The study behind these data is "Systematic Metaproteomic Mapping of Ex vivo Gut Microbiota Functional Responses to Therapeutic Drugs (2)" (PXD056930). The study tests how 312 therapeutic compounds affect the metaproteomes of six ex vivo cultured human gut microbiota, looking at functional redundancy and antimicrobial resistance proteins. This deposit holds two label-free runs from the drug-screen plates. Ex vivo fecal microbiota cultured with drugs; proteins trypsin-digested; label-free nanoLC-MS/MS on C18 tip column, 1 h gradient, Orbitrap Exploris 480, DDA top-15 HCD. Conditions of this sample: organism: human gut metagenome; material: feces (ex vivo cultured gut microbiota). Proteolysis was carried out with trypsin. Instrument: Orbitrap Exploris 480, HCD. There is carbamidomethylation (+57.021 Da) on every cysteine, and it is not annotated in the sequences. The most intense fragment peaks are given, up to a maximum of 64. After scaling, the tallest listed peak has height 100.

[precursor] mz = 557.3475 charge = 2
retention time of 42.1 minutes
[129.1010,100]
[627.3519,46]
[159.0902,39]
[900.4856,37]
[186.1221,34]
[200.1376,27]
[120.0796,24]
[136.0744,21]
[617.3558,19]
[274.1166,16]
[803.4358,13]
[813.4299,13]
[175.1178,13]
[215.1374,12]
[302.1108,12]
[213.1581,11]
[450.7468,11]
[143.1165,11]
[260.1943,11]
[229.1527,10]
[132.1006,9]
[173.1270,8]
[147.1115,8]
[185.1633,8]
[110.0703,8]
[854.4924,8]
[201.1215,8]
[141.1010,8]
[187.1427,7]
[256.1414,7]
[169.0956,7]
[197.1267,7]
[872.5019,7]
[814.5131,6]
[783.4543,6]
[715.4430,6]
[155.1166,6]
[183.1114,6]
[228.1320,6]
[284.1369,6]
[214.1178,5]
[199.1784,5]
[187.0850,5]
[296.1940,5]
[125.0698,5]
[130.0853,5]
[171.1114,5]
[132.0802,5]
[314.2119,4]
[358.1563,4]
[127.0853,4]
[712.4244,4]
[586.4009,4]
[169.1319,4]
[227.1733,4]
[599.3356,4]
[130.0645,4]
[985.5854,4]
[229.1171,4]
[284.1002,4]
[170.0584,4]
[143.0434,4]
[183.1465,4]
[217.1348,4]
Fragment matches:
132.1006 → y1 +L
260.1943 → y2 +K
872.5019 → y8
985.5854 → y9 +L
599.3356 → b5
712.4244 → b6 +L
783.4543 → b7 +A
854.4924 → b8 +A
Assignment: KLEDLLAAKL
Posterior probability: 90%
PTMs: none; Mass error: -0.1 ppm; Explained intensity: 7%; Neutral mass: 1112.680 Da; Stretches of unproven order: E3-L5